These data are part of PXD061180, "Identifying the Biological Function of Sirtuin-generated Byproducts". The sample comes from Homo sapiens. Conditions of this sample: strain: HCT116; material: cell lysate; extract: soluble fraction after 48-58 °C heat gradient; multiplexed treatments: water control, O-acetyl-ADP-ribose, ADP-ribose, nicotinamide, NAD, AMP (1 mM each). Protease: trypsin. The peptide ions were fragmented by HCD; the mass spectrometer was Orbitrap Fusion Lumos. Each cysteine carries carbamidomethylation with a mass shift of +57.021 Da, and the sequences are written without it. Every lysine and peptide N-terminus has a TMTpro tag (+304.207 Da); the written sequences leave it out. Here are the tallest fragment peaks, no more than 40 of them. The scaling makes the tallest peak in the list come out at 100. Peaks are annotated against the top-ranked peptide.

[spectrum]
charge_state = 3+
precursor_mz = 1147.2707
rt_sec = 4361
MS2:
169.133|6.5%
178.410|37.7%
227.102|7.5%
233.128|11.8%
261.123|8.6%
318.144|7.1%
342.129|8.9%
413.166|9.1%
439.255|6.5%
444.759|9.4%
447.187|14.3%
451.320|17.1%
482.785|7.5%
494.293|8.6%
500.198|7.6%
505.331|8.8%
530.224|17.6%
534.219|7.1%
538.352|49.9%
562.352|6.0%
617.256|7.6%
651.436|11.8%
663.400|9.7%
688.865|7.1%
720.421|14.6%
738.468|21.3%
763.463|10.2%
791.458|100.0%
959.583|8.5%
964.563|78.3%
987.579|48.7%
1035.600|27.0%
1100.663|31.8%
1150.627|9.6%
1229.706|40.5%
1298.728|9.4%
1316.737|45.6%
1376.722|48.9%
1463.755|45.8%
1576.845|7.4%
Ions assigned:
ion	m/z
int(PE)	227.102
int(PY-CO)	233.128
int(PY)	261.123
int(PYG)	318.144
int(PED)	342.129
int(PEDA)	413.166
int(PVIE)	439.255
int(PYGE)	447.187
y1	451.320
y6^2	482.785
b2	505.331
y2	538.352
b3	562.352
y3	651.436
b4	663.400
y10^2	688.865
b5	720.421
y4	738.468
a6	763.463
b6	791.458
a8	959.583
y6	964.563
b8	987.579
y7	1035.600
b9	1100.663
y8	1150.627
b10	1229.706
b11-H2O	1298.728
b11	1316.737
y10	1376.722
y11	1463.755
b13	1576.845
Proposed sequence: SLGTGAPVIESPYGETISPEDAPESISK (confidence 99%)
Modified residues: only the fixed ones
Chemical formula: C139[13C]14H245N31[15N]4O53
Theoretical neutral mass: 3438.7903 Da
Bonds covered: 19 of 27
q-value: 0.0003
Protein match: Cleavage stimulation factor subunit 2 (CSTF2, P33240)
Measured neutral mass: 3438.790 Da